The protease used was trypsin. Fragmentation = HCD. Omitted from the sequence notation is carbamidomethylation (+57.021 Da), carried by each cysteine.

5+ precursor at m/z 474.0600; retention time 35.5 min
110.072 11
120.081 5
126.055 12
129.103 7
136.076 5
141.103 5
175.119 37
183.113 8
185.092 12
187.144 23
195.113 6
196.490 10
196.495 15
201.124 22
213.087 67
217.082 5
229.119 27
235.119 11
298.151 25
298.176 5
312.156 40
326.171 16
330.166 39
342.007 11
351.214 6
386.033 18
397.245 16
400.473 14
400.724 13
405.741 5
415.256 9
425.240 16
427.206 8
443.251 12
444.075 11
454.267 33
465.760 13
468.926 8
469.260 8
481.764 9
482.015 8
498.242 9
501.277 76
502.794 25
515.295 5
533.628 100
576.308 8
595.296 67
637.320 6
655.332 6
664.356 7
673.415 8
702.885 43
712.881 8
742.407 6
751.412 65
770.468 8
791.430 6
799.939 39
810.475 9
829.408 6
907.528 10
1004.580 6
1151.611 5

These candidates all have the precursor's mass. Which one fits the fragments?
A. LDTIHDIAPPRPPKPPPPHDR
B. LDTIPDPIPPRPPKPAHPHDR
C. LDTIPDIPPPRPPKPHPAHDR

C
Matched b and y fragment ions: 5 for A, 13 for B and 18 for C.

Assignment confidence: 0.99
Ions assigned:
| m/z | ion |
|---|---|
| 533.63 | y14+++ |
| 501.28 | y13+++ |
| 595.30 | y5 |
| 213.09 | int PD |
| 751.41 | y13++ |
| 702.89 | y12++ |
| 312.16 | b3-H2O |
| 799.94 | y14++ |
| 330.17 | b3 |
| 175.12 | y1 |
| 229.12 | b2 |
| 298.15 | y5++ |
| 201.12 | a2 |
| 425.24 | b4-H2O |
| 326.17 | int IPD |
| 443.25 | b4 |
| 185.09 | int PD-CO |
| 110.07 | imm H |
| 235.12 | int PH |
| 415.26 | a4 |
| 498.24 | y4 |
| 673.42 | int PPRPPK |
| 468.93 | y12+++ |
| 469.26 | y12+++ 13C |
| 576.31 | y10++ |
| 427.21 | y3 |
| 829.41 | y7 |
| 637.32 | b6-H2O |
| 791.43 | y14-NH3++ |
| 195.11 | int PP |
| 351.21 | int PPR |
| 742.41 | y13-H2O++ |
| 655.33 | b6 |
| 217.08 | int DT |
| 1151.61 | y10 |